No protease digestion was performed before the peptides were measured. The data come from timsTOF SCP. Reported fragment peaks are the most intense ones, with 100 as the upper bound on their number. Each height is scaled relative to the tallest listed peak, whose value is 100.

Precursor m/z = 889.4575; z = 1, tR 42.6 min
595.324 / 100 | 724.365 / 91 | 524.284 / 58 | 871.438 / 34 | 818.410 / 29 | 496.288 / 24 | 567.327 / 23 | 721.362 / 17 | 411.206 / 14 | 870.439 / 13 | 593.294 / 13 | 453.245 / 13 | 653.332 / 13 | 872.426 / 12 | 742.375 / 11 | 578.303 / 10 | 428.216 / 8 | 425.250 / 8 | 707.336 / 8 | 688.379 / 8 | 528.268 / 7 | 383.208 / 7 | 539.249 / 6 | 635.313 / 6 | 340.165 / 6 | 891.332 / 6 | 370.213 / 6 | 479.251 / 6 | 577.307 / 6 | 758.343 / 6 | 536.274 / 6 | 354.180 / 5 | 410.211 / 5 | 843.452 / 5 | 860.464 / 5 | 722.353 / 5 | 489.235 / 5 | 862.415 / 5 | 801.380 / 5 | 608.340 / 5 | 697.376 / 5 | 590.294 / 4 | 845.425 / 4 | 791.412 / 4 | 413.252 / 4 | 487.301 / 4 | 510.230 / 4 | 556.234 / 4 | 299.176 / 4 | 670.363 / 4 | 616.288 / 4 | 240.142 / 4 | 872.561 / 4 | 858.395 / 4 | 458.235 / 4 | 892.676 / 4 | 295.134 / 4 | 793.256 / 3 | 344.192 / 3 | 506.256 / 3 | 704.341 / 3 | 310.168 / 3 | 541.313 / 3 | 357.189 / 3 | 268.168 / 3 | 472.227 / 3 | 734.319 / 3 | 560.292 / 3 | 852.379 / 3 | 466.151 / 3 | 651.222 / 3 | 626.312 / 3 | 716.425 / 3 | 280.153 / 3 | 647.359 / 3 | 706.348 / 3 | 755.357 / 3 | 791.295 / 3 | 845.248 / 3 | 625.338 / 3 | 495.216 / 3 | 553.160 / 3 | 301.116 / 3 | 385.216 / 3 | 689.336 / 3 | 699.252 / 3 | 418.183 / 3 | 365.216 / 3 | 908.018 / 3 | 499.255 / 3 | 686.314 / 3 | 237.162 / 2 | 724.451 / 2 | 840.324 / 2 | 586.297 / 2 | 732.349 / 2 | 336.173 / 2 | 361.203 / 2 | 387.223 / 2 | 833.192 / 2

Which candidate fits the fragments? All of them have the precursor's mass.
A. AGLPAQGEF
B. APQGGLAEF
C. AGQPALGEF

Candidate B, APQGGLAEF. The number of matched b and y ions is 4 for A, 11 for B and 6 for C.

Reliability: 99%
Peak identities: 295.134 is y2, 479.251 is y4, 536.274 is y5, 593.294 is y6, 721.362 is y7, 818.410 is y8, 354.180 is b4, 411.206 is b5, 524.284 is b6, 595.324 is b7, 724.365 is b8, 704.341 is y7-NH3, 801.380 is y8-NH3, 336.173 is b4-H2O, 577.307 is b7-H2O, 578.303 is b7-NH3, 706.348 is b8-H2O, 707.336 is b8-NH3, 383.208 is a5, 496.288 is a6, 567.327 is a7, 871.438 is precursor-H2O, 872.426 is precursor-NH3, 299.176 is internal GGLA, 340.165 is internal PQGG, 453.245 is internal PQGGL, 722.353 is y7 iso1